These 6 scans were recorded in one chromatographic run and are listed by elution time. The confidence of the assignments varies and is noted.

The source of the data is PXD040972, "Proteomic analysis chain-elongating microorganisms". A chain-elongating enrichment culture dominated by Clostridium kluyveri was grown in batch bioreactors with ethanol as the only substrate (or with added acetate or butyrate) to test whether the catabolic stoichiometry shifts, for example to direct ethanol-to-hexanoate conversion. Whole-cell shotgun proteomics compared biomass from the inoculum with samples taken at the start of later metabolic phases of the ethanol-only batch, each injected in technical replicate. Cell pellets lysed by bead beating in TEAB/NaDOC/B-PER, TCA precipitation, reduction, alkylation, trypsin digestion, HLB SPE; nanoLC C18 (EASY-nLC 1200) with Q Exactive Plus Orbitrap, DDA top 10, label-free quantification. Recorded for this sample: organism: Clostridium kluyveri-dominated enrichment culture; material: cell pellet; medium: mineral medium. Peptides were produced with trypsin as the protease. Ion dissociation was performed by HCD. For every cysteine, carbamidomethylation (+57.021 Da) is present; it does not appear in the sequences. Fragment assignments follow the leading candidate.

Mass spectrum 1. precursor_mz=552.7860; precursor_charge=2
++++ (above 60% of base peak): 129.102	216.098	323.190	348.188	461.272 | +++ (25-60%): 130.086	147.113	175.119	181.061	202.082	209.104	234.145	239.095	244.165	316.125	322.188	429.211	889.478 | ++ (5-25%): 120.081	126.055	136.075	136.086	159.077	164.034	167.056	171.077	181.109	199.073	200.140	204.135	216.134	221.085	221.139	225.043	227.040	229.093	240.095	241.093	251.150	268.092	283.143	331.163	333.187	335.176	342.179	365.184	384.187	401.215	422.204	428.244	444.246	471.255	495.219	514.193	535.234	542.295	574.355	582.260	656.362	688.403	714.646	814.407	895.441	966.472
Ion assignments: 129.102 = y1-H2O; 130.086 = y1-NH3; 147.113 = y1; 199.073 = b2-NH3; 216.098 = b2; 216.134 = y2-H2O; 234.145 = y2; 316.125 = internal-SNN; 331.163 = y3-NH3; 342.179 = internal-NNI; 348.188 = y3; 429.211 = internal-SNNI; 444.246 = y4-NH3; 461.272 = y4; 514.193 = b5-NH3; 574.355 = y5; 688.403 = y6; 889.478 = y8
Peptide matches:
* SQSNNIINSK (99%)
Mods: none | Calculated mass: 1103.5571 Da | Observed mass: 1103.557 Da

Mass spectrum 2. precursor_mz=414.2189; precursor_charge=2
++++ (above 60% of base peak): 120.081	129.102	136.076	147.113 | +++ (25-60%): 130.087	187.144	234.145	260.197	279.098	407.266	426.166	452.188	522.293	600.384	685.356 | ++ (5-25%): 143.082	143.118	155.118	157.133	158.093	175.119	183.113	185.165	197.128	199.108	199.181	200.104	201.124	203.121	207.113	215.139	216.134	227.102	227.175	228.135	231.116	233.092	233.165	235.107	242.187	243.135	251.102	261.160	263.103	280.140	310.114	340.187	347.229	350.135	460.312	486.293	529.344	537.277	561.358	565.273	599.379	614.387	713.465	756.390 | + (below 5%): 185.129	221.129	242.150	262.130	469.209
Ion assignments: 120.081 = imm(F); 129.102 = y1-H2O; 130.087 = y1-NH3; 136.076 = imm(Y); 143.082 = b2; 147.113 = y1; 242.187 = y2-H2O; 260.197 = y2; 350.135 = internal-AYD; 407.266 = y3; 426.166 = internal-YDF; 522.293 = y4; 685.356 = y5; 756.390 = y6
Peptide matches:
* AAYDFLK (95%)
Mods: none | Calculated mass: 826.4225 Da | Observed mass: 826.423 Da

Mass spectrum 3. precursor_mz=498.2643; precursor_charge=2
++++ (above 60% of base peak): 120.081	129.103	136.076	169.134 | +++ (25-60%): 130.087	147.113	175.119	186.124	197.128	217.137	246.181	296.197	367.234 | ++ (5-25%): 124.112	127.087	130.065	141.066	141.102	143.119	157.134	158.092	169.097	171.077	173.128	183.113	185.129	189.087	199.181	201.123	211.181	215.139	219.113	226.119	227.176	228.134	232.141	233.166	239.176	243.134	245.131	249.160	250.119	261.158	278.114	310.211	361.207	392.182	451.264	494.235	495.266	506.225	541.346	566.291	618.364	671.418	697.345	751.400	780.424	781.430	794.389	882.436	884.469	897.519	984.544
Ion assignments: 129.103 = y1-H2O; 130.087 = y1-NH3; 136.076 = imm(Y); 147.113 = y1; 217.137 = a2; 245.131 = b2; 246.181 = y2; 361.207 = y3; 751.400 = y6; 882.436 = y7
Peptide matches:
* LMNYLDVK (80%)
Observed mass: 994.514 Da

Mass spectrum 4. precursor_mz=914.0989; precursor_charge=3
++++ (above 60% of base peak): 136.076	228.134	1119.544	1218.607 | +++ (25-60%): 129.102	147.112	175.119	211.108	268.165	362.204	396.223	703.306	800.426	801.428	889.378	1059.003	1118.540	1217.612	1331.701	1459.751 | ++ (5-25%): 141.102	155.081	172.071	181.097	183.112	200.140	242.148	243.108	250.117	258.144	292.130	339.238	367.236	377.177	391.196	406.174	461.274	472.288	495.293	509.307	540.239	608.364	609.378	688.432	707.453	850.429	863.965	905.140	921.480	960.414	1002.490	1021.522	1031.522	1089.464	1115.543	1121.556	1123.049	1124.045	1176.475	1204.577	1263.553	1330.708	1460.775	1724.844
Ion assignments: none
Peptide matches: none found
Observed mass: 2739.275 Da

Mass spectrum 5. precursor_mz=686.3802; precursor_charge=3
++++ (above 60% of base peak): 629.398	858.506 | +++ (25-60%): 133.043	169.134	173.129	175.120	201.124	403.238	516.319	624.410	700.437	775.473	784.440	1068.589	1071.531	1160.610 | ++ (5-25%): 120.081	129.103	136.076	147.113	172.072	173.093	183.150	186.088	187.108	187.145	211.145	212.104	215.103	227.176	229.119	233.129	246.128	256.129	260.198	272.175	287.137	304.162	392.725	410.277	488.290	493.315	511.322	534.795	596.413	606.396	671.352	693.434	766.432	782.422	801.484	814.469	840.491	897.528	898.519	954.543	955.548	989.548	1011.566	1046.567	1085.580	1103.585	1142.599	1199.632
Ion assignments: none
Peptide matches: not identified
Observed mass: 2056.119 Da

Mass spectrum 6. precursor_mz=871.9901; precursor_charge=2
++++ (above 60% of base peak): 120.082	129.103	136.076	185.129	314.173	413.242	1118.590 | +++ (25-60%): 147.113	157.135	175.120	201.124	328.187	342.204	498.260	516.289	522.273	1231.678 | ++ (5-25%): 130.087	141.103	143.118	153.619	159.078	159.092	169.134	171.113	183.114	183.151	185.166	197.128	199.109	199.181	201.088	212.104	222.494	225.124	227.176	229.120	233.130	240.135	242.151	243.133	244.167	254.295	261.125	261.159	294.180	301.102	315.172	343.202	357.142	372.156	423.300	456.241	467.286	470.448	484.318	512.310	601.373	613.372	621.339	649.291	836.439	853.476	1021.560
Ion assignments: 120.082 = imm(F); 129.103 = y1-H2O; 130.087 = y1-NH3; 147.113 = y1; 157.135 = a2; 185.129 = b2; 261.159 = y3; 314.173 = b3; 328.187 = internal-EVV; 342.204 = internal-LEV; 413.242 = b4; 484.318 = a5; 498.260 = internal-PTGEI; 512.310 = b5; 522.273 = y5; 621.339 = y6; 1118.590 = y11; 1231.678 = y12
Peptide matches:
* ALEVVLPTGEIVNFGGK (95%)
Mods: none | Calculated mass: 1741.9614 Da | Observed mass: 1741.966 Da